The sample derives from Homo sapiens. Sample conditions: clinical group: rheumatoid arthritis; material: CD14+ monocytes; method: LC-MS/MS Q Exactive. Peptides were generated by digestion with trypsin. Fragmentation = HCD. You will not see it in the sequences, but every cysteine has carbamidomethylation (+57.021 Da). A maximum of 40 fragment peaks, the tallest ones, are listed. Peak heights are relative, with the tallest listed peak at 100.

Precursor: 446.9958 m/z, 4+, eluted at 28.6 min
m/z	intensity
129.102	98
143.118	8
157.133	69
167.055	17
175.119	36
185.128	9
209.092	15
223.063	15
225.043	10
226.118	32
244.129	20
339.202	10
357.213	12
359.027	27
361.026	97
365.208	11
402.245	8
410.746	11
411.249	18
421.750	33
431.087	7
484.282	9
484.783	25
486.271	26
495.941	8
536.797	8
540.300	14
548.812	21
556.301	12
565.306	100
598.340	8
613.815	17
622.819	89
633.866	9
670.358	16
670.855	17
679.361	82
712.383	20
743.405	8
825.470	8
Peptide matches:
  ALDKLDGTEINGRNIR | 99%
Mods: none | Mass error: +0.0 ppm | Share of listed intensity explained: 58% | Species: Homo sapiens | Neutral mass: 1783.954 Da | Residues the ladder does not order: A1-L2, N11-R13, N14-I15
Explained peaks:
| m/z | ion |
|---|---|
| 157.13 | a2 |
| 175.12 | y1 |
| 185.13 | b2 |
| 244.13 | internal DK |
| 357.21 | internal LDK |
| 365.21 | y6^2+ |
| 402.25 | y3 |
| 421.75 | y7^2+ |
| 486.27 | y8^2+ |
| 495.94 | y13^3+ |
| 536.80 | y9^2+ |
| 556.30 | y10-18^2+ |
| 565.31 | y10^2+ |
| 598.34 | y5-17 |
| 613.82 | y11-18^2+ |
| 622.82 | y11^2+ |
| 670.36 | y12-18^2+ |
| 670.86 | y12-18^2+ M+1 |
| 679.36 | y12^2+ |
| 712.38 | y6-17 |
| 743.41 | y13^2+ |
| 825.47 | y7-17 |